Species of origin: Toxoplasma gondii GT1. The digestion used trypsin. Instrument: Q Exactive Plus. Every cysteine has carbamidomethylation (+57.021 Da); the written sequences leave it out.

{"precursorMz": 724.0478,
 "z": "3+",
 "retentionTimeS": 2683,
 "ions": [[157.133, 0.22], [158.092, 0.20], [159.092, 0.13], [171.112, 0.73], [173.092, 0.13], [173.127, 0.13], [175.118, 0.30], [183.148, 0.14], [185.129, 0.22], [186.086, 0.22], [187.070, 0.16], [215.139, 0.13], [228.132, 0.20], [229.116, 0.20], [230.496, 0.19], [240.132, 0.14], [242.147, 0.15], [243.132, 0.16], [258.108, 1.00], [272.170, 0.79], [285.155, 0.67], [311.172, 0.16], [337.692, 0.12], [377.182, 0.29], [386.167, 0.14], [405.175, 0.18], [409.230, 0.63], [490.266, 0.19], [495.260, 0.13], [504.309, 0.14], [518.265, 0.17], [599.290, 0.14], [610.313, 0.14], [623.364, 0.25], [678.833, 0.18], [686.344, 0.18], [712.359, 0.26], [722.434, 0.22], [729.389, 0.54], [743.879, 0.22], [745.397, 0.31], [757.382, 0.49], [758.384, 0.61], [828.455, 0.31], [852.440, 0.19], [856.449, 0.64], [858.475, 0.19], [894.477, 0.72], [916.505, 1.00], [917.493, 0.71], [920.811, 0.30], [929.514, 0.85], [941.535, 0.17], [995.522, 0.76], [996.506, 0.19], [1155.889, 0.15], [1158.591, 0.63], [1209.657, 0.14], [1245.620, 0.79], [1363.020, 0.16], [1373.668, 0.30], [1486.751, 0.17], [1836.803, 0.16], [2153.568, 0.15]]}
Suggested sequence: GINAGSLALQSYTGDVTLHPR
Assignment confidence: 99%
Runners-up: none close
Molecular formula: C94H152N28O31
Precursor mass error: +1.7 ppm
Share of listed intensity explained: 37%
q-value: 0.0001
Protein: Phospholipase, patatin family protein (TGGT1_212130, S7UWG7)
Position in protein: 901-921
Protein's organism: Toxoplasma gondii
Order taken from the database: G1-I2, A4-A8, G14-D15, T17-L18
Peak assignments: 1245.62 is y11; 272.17 is y2; 995.52 is y9; 171.11 is b2; 894.48 is y8; 285.16 is b3; 409.23 is y3; 1158.59 is y10; 175.12 is y1; 1373.67 is y12; 623.36 is y5; 743.88 is y13^2+; 722.43 is y6; 158.09 is y1-17; 678.83 is y12-17^2+; 1486.75 is y13